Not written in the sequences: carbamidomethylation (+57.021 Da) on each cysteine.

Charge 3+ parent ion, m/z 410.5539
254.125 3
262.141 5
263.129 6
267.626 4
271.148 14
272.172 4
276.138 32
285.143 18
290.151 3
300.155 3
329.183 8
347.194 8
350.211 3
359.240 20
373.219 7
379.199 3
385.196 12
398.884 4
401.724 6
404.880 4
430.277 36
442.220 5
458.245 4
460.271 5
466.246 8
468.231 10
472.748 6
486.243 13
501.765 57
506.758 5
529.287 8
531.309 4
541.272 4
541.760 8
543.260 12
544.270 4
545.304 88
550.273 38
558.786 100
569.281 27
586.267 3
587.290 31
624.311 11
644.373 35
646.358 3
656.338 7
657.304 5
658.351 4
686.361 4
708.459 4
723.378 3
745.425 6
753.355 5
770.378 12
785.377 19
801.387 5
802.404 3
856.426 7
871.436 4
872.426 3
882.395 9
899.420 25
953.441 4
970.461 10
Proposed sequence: LNAERDALEAK
ID confidence: 0.99
Theoretical neutral mass: 1228.6412 Da
Mass error: -1.1 ppm
Explained intensity: 32%
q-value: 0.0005
Protein's organism: Myxococcus xanthus
Fragment matches: [(300.16, "int. DAL"), (329.18, "y(3)-H2O"), (347.19, "y(3)"), (401.72, "y(7)++"), (404.88, "parent-NH3+++"), (460.27, "y(4)"), (466.25, "y(8)++"), (501.77, "y(9)++"), (506.76, "b(9)++"), (531.31, "y(5)"), (550.27, "y(10)-NH3++"), (558.79, "y(10)++"), (753.36, "b(7)-NH3"), (770.38, "b(7)")]

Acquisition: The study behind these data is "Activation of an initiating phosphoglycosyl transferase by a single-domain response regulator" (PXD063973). This one is from Myxococcus xanthus DK 1622. Protease: trypsin. The measurements used Orbitrap Exploris 480 as the mass spectrometer and HCD for fragmentation.